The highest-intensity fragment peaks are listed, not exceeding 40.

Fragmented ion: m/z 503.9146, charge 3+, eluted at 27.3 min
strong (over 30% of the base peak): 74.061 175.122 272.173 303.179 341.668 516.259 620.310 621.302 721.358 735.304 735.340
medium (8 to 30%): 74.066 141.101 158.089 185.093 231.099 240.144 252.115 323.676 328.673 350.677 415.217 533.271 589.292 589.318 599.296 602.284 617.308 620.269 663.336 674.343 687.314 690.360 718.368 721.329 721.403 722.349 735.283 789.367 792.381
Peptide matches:
* RSGSAGTTATSTEAGR	99%
Modifications: none | Monoisotopic mass: 1508.7179 Da | Share of listed intensity explained: 47% | Organism: Mycolicibacterium smegmatis | Precursor neutral mass: 1508.722 Da | Order not fixed by the main ion series: R1-G6, T12-E13, A14-G15
Matched peaks: 74.06 (Imm-T) | 158.09 (y1-NH3) | 175.12 (y1) | 303.18 (y3) | 350.68 (b8-H2O(2+)) | 516.26 (b6) | 533.27 (y5) | 599.30 (b7-H2O) | 602.28 (y6-H2O) | 617.31 (b7) | 620.31 (y6) | 690.36 (a8) | 718.37 (b8) | 721.36 (y7) | 792.38 (y8)

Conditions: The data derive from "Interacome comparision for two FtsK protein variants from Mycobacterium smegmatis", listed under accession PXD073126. Sample from Mycolicibacterium smegmatis MKD8. Conditions of this sample: material: cell lysate; genotype: N-terminally truncated FtsK-HaloTag (sFtsK-HT); time: exponential phase (OD600 about 0.8); extract: HaloTag affinity pull-down, on-bead tryptic digest. The protease used was trypsin. Recorded on Synapt XS.